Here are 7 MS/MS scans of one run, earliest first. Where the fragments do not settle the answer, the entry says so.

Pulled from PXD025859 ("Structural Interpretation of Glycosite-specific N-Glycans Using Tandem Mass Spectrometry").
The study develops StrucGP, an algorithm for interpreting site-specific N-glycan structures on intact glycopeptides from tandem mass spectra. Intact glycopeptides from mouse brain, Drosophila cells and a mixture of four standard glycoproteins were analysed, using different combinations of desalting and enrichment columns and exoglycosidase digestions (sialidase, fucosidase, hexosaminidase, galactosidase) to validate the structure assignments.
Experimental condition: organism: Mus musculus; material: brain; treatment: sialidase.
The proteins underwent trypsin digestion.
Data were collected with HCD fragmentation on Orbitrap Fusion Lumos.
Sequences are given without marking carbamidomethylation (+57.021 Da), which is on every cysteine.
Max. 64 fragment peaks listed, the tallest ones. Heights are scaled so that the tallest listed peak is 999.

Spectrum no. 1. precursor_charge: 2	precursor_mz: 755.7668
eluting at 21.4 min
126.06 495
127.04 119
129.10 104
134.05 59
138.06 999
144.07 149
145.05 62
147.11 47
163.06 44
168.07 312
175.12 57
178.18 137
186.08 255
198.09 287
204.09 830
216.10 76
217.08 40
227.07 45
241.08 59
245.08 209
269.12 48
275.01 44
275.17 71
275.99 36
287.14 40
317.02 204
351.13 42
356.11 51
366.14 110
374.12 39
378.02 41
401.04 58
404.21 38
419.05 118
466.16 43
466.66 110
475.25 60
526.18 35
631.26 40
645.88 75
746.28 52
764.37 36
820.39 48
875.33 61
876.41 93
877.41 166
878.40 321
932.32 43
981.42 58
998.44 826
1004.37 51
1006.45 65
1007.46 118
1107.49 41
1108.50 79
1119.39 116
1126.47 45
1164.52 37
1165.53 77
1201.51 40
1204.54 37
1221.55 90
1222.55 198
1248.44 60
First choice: KEEEDDEEDEED (90%)
Formula: C57H83N13O35 | Protein: High mobility group protein B1 (Hmgb1, P63158) | Location: 185-196
Ions assigned:
126.06 495 (none)
127.04 119 (none)
129.10 104 (none)
134.05 59 (y1+)
138.06 999 (none)
144.07 149 (none)
145.05 62 (none)
147.11 47 (none)
163.06 44 (none)
168.07 312 (none)
175.12 57 (none)
178.18 137 (none)
186.08 255 (none)
198.09 287 (none)
204.09 830 (none)
216.10 76 (none)
217.08 40 (none)
227.07 45 (none)
241.08 59 (none)
245.08 209 (y2-H2O+)
269.12 48 (none)
275.01 44 (none)
275.17 71 (none)
275.99 36 (none)
287.14 40 (none)
317.02 204 (none)
351.13 42 (none)
356.11 51 (none)
366.14 110 (none)
374.12 39 (y3-H2O+)
378.02 41 (none)
401.04 58 (none)
404.21 38 (none)
419.05 118 (none)
466.16 43 (none)
466.66 110 (none)
475.25 60 (none)
526.18 35 (none)
631.26 40 (b5+)
645.88 75 (none)
746.28 52 (b6+)
764.37 36 (none)
820.39 48 (none)
875.33 61 (b7+)
876.41 93 (none)
877.41 166 (none)
878.40 321 (none)
932.32 43 (none)
981.42 58 (none)
998.44 826 (none)
1004.37 51 (b8+)
1006.45 65 (none)
1007.46 118 (none)
1107.49 41 (none)
1108.50 79 (none)
1119.39 116 (b9+)
1126.47 45 (none)
1164.52 37 (none)
1165.53 77 (none)
1201.51 40 (none)
1204.54 37 (none)
1221.55 90 (none)
1222.55 198 (none)
1248.44 60 (b10+)

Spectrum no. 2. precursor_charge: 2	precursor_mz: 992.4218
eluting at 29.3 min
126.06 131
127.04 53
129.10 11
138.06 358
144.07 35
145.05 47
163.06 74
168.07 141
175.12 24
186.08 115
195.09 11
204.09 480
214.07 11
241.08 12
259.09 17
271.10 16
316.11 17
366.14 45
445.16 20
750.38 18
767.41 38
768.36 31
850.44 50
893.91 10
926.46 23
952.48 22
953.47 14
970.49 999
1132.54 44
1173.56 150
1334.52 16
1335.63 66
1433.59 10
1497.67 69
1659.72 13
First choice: HGNIQ[Deamidated]VSCVECSNQ[Deamidated]HGR (25%) / HGNIQ[Deamidated]VSCVECSN[Deamidated]QHGR (15%) / HGN[Deamidated]IQVSCVECSNQ[Deamidated]HGR (5%) / HGN[Deamidated]IQVSCVECSN[Deamidated]QHGR (5%) / another sequence or form (50%)
Ions assigned (top candidate):
126.06 131 (none)
127.04 53 (none)
129.10 11 (none)
138.06 358 (none)
144.07 35 (none)
145.05 47 (none)
163.06 74 (none)
168.07 141 (none)
175.12 24 (y1+)
186.08 115 (none)
195.09 11 (b2+)
204.09 480 (none)
214.07 11 (none)
241.08 12 (none)
259.09 17 (none)
271.10 16 (none)
316.11 17 (none)
366.14 45 (none)
445.16 20 (none)
750.38 18 (none)
767.41 38 (none)
768.36 31 (none)
850.44 50 (none)
893.91 10 (none)
926.46 23 (none)
952.48 22 (none)
953.47 14 (none)
970.49 999 (none)
1132.54 44 (none)
1173.56 150 (none)
1334.52 16 (y11+)
1335.63 66 (none)
1433.59 10 (y12+)
1497.67 69 (none)
1659.72 13 (none)

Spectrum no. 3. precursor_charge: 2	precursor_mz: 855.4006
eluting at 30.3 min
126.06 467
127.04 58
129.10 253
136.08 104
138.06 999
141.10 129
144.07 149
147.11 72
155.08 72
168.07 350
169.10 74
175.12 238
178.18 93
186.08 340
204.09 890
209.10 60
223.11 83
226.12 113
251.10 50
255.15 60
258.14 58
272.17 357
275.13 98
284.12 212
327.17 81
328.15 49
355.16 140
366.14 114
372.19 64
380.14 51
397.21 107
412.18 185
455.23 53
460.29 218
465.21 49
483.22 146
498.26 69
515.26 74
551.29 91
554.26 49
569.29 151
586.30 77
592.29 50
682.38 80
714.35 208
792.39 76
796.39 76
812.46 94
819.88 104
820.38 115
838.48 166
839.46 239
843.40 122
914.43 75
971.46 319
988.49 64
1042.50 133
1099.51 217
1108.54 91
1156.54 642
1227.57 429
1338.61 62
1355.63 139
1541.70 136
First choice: APGEQAGGAGAEGAAGGEPR (99%)
Formula: C68H108N24O28 | Protein: Myristoylated alanine-rich C-kinase substrate (Marcks, P26645) | Location: 200-219
Ions assigned:
126.06 467 (none)
127.04 58 (none)
129.10 253 (none)
136.08 104 (none)
138.06 999 (none)
141.10 129 (a2+)
144.07 149 (none)
147.11 72 (none)
155.08 72 (none)
168.07 350 (none)
169.10 74 (b2+)
175.12 238 (y1+)
178.18 93 (none)
186.08 340 (none)
204.09 890 (none)
209.10 60 (none)
223.11 83 (none)
226.12 113 (b3+)
251.10 50 (none)
255.15 60 (y2-NH3+)
258.14 58 (none)
272.17 357 (y2+)
275.13 98 (none)
284.12 212 (internal PGE)
327.17 81 (a4+)
328.15 49 (none)
355.16 140 (b4+)
366.14 114 (none)
372.19 64 (none)
380.14 51 (none)
397.21 107 (none)
412.18 185 (internal PGEQ)
455.23 53 (a5+)
460.29 218 (none)
465.21 49 (b5-H2O+)
483.22 146 (b5+)
498.26 69 (none)
515.26 74 (y5+)
551.29 91 (none)
554.26 49 (b6+)
569.29 151 (none)
586.30 77 (y6+)
592.29 50 (none)
682.38 80 (none)
714.35 208 (y8+)
792.39 76 (none)
796.39 76 (none)
812.46 94 (none)
819.88 104 (y19++)
820.38 115 (y19++ iso1)
838.48 166 (none)
839.46 239 (none)
843.40 122 (y9+)
914.43 75 (y10+)
971.46 319 (y11+)
988.49 64 (none)
1042.50 133 (y12+)
1099.51 217 (y13+)
1108.54 91 (none)
1156.54 642 (y14+)
1227.57 429 (y15+)
1338.61 62 (y16-NH3+)
1355.63 139 (y16+)
1541.70 136 (y18+)

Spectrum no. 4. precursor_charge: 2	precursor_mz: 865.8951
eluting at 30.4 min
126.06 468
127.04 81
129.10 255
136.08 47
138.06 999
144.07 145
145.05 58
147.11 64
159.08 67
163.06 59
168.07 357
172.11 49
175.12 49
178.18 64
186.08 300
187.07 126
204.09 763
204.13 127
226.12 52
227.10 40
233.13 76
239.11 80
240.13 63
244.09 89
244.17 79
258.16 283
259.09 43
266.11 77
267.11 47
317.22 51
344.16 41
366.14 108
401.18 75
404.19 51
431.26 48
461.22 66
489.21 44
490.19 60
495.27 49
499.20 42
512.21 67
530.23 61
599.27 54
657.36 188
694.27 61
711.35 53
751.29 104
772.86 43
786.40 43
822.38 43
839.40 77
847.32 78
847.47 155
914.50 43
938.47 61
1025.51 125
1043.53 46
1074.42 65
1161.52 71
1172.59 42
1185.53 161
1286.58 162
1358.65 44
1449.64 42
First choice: GEGEGEEEKEPENLGK (99%)
Formula: C70H111N19O32
Ions assigned:
126.06 468 (none)
127.04 81 (none)
129.10 255 (y1-H2O+)
136.08 47 (none)
138.06 999 (none)
144.07 145 (none)
145.05 58 (none)
147.11 64 (y1+)
159.08 67 (a2+)
163.06 59 (none)
168.07 357 (none)
172.11 49 (none)
175.12 49 (none)
178.18 64 (none)
186.08 300 (none)
187.07 126 (b2+)
204.09 763 (none)
204.13 127 (y2+)
226.12 52 (none)
227.10 40 (none)
233.13 76 (none)
239.11 80 (none)
240.13 63 (none)
244.09 89 (b3+)
244.17 79 (none)
258.16 283 (none)
259.09 43 (none)
266.11 77 (none)
267.11 47 (none)
317.22 51 (y3+)
344.16 41 (none)
366.14 108 (none)
401.18 75 (none)
404.19 51 (none)
431.26 48 (y4+)
461.22 66 (none)
489.21 44 (none)
490.19 60 (none)
495.27 49 (none)
499.20 42 (none)
512.21 67 (none)
530.23 61 (none)
599.27 54 (none)
657.36 188 (y6+)
694.27 61 (none)
711.35 53 (none)
751.29 104 (none)
772.86 43 (y14++)
786.40 43 (y7+)
822.38 43 (none)
839.40 77 (none)
847.32 78 (none)
847.47 155 (none)
914.50 43 (y8+)
938.47 61 (none)
1025.51 125 (none)
1043.53 46 (y9+)
1074.42 65 (b10+)
1161.52 71 (none)
1172.59 42 (y10+)
1185.53 161 (none)
1286.58 162 (none)
1358.65 44 (y12+)
1449.64 42 (none)

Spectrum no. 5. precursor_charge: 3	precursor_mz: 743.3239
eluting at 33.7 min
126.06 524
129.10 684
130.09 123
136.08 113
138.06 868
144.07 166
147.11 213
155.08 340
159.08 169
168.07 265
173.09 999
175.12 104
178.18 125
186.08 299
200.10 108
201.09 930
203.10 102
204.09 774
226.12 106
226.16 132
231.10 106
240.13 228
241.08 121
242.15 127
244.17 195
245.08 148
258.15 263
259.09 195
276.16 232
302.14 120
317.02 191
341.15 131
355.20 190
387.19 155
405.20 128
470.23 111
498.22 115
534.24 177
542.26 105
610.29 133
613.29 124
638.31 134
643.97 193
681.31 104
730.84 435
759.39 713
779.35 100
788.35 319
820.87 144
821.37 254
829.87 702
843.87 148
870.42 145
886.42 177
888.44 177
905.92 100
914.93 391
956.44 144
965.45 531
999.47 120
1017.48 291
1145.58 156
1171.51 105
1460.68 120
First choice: GEPGEPGTAGPP[Oxidation]GPSVGDEDSM[Oxidation]R (10%) / GEPGEP[Oxidation]GTAGPPGPSVGDEDSM[Oxidation]R (10%) / VESPGTYQQDPWAM[Oxidation]TDEEK with an M+1 precursor (10%) / another sequence or form (70%)
Ions assigned (top candidate):
126.06 524 (none)
129.10 684 (none)
130.09 123 (none)
136.08 113 (none)
138.06 868 (none)
144.07 166 (none)
147.11 213 (none)
155.08 340 (none)
159.08 169 (a2+)
168.07 265 (none)
173.09 999 (none)
175.12 104 (y1+)
178.18 125 (none)
186.08 299 (none)
200.10 108 (none)
201.09 930 (none)
203.10 102 (none)
204.09 774 (none)
226.12 106 (none)
226.16 132 (none)
231.10 106 (none)
240.13 228 (none)
241.08 121 (none)
242.15 127 (none)
244.17 195 (none)
245.08 148 (none)
258.15 263 (none)
259.09 195 (none)
276.16 232 (none)
302.14 120 (none)
317.02 191 (none)
341.15 131 (b4+)
355.20 190 (none)
387.19 155 (none)
405.20 128 (none)
470.23 111 (none)
498.22 115 (none)
534.24 177 (none)
542.26 105 (none)
610.29 133 (none)
613.29 124 (none)
638.31 134 (none)
643.97 193 (none)
681.31 104 (none)
730.84 435 (none)
759.39 713 (none)
779.35 100 (none)
788.35 319 (none)
820.87 144 (none)
821.37 254 (none)
829.87 702 (none)
843.87 148 (none)
870.42 145 (none)
886.42 177 (none)
888.44 177 (none)
905.92 100 (none)
914.93 391 (none)
956.44 144 (none)
965.45 531 (none)
999.47 120 (none)
1017.48 291 (none)
1145.58 156 (none)
1171.51 105 (none)
1460.68 120 (b17+)

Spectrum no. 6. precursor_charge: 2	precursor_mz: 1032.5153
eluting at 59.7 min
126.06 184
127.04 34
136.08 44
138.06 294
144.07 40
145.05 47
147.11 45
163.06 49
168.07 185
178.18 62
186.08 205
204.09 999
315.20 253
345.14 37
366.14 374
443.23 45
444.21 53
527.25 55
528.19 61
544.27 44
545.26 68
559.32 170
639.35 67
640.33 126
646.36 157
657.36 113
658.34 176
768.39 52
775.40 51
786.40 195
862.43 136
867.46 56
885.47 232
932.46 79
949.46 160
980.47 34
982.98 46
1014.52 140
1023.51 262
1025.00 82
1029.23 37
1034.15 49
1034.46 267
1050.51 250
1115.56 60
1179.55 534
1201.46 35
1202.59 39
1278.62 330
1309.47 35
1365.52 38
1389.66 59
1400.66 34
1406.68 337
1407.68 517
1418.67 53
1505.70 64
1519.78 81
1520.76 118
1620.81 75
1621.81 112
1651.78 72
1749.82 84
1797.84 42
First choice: VTGGQ[Deamidated]TIQVETSSESPFPAK (60%) / VTGGQTIQ[Deamidated]VETSSESPFPAK (35%)
Protein: Microtubule-associated protein 2 (Map2, P20357) | Location: 776-795
Ions assigned (top candidate):
126.06 184 (none)
127.04 34 (none)
136.08 44 (none)
138.06 294 (none)
144.07 40 (none)
145.05 47 (none)
147.11 45 (y1+)
163.06 49 (none)
168.07 185 (none)
178.18 62 (none)
186.08 205 (none)
204.09 999 (none)
315.20 253 (y3+)
345.14 37 (internal TGGQ[Deamidated])
366.14 374 (none)
443.23 45 (none)
444.21 53 (b5+)
527.25 55 (b6-H2O+)
528.19 61 (none)
544.27 44 (none)
545.26 68 (b6+)
559.32 170 (y5+)
639.35 67 (none)
640.33 126 (b7-H2O+)
646.36 157 (y6+)
657.36 113 (none)
658.34 176 (b7+)
768.39 52 (b8-H2O+)
775.40 51 (y7+)
786.40 195 (b8+)
862.43 136 (y8+)
867.46 56 (b9-H2O+)
885.47 232 (b9+)
932.46 79 (y18++)
949.46 160 (y9+)
980.47 34 (none)
982.98 46 (y19++)
1014.52 140 (b10+)
1023.51 262 (p-H2O++)
1025.00 82 (none)
1029.23 37 (none)
1034.15 49 (none)
1034.46 267 (none)
1050.51 250 (y10+)
1115.56 60 (b11+)
1179.55 534 (y11+)
1201.46 35 (none)
1202.59 39 (b12+)
1278.62 330 (y12+)
1309.47 35 (none)
1365.52 38 (none)
1389.66 59 (y13-NH3+)
1400.66 34 (b14-H2O+)
1406.68 337 (y13+)
1407.68 517 (y13+ iso1)
1418.67 53 (b14+)
1505.70 64 (b15+)
1519.78 81 (y14+)
1520.76 118 (none)
1620.81 75 (y15+)
1621.81 112 (y15+ iso1)
1651.78 72 (none)
1749.82 84 (b17+)
1797.84 42 (none)

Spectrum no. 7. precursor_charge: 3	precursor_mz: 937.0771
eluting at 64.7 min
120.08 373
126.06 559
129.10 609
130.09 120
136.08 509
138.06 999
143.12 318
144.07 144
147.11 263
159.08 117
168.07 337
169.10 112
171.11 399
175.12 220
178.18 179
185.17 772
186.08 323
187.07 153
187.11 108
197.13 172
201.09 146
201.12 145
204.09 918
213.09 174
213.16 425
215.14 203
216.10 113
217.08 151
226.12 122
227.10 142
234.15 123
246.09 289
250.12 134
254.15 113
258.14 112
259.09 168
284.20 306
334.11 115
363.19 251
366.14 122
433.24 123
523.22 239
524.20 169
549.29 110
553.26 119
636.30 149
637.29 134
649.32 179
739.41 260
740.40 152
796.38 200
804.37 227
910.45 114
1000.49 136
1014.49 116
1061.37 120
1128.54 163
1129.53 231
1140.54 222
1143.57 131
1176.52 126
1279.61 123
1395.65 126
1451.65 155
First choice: LVMNYSSSSQ[Deamidated]EMGDHQ[Deamidated]YTIICSEK (30%) / LVMN[Deamidated]YSSSSQEMGDHQ[Deamidated]YTIICSEK (30%) / LVMNYSSSSQEMGDHQ[Deamidated]YTIICSEK with an M+1 precursor (20%) / another sequence or form (20%)
Protein: Syntaxin-binding protein 5-like (Stxbp5l, Q5DQR4) | Location: 932-955
Ions assigned (top candidate):
120.08 373 (none)
126.06 559 (none)
129.10 609 (y1-H2O+)
130.09 120 (y1-NH3+)
136.08 509 (Y immonium)
138.06 999 (none)
143.12 318 (none)
144.07 144 (none)
147.11 263 (y1+)
159.08 117 (none)
168.07 337 (none)
169.10 112 (none)
171.11 399 (none)
175.12 220 (none)
178.18 179 (none)
185.17 772 (a2+)
186.08 323 (none)
187.07 153 (none)
187.11 108 (none)
197.13 172 (none)
201.09 146 (none)
201.12 145 (none)
204.09 918 (none)
213.09 174 (none)
213.16 425 (b2+)
215.14 203 (none)
216.10 113 (none)
217.08 151 (none)
226.12 122 (none)
227.10 142 (none)
234.15 123 (none)
246.09 289 (none)
250.12 134 (none)
254.15 113 (none)
258.14 112 (y2-H2O+)
259.09 168 (none)
284.20 306 (none)
334.11 115 (none)
363.19 251 (y3+)
366.14 122 (none)
433.24 123 (none)
523.22 239 (y4+)
524.20 169 (none)
549.29 110 (none)
553.26 119 (none)
636.30 149 (y5+)
637.29 134 (none)
649.32 179 (none)
739.41 260 (none)
740.40 152 (none)
796.38 200 (none)
804.37 227 (none)
910.45 114 (none)
1000.49 136 (none)
1014.49 116 (none)
1061.37 120 (none)
1128.54 163 (none)
1129.53 231 (none)
1140.54 222 (none)
1143.57 131 (none)
1176.52 126 (none)
1279.61 123 (y10+)
1395.65 126 (none)
1451.65 155 (y12+)